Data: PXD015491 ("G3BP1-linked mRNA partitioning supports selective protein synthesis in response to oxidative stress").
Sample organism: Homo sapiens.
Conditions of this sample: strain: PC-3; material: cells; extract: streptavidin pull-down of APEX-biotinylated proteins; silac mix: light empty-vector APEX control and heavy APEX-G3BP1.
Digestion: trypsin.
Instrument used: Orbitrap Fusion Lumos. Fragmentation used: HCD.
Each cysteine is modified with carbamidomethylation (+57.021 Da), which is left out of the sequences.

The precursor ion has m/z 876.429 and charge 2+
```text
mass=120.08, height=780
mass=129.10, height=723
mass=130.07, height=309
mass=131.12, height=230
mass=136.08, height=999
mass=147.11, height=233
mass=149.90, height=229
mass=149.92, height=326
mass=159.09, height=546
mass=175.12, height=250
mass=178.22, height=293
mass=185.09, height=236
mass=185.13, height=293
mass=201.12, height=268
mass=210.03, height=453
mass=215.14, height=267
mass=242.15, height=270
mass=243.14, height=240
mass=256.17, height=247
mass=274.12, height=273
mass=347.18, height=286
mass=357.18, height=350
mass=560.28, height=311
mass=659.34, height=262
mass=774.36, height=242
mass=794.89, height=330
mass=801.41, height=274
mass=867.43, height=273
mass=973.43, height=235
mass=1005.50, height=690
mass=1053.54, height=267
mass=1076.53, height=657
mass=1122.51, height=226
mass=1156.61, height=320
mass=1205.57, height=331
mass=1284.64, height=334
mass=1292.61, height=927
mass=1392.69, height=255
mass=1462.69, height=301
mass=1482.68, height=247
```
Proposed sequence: AAFGLSEAGFNTACVTK(+8.01)
Confidence: near certain, 99%
Next best: none found
Modified residues: a heavy SILAC label on K17 | Formula: C70[13C]6H118N18[15N]2O25S | Intensity explained: 33% | Cleavages seen: 8 of 16 | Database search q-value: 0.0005 | Protein match: Succinate dehydrogenase [ubiquinone] flavoprotein subunit, mitochondrial (SDHA, P31040) | Organism: Homo sapiens
Matched peaks: 120.08 immonium F, 256.17 y2, 347.18 b4, 801.41 y7, 867.43 prec-H2O++, 1005.50 y9, 1076.53 y10, 1205.57 y11, 1292.61 y12, 1462.69 y14